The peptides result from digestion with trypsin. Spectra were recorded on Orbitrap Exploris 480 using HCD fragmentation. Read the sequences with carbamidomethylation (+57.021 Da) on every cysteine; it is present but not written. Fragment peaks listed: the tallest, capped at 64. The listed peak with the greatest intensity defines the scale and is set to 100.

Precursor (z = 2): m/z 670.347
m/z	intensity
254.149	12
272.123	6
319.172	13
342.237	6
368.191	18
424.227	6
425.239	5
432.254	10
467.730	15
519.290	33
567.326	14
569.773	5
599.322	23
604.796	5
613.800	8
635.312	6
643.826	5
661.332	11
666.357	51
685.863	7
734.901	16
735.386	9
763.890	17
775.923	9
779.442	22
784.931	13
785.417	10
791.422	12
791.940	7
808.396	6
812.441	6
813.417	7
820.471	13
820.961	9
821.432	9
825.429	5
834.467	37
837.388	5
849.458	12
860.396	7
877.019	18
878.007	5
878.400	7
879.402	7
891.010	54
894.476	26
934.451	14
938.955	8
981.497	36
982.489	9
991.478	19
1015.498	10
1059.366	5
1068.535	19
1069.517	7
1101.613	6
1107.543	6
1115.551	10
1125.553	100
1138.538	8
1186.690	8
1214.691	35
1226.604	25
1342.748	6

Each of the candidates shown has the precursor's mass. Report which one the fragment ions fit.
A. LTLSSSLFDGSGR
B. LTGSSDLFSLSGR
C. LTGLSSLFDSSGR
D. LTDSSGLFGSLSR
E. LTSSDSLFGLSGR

B; LTGSSDLFSLSGR.

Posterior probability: 99%
Annotated peaks: 254.15 (b3-18) | 319.17 (y3) | 432.25 (y4) | 519.29 (y5) | 604.80 (y12-18^2) | 613.80 (y12^2) | 661.33 (precursor-18^2) | 666.36 (y6) | 779.44 (y7) | 894.48 (y8) | 981.50 (y9) | 1068.54 (y10) | 1107.54 (y11-18) | 1125.55 (y11) | 1226.60 (y12)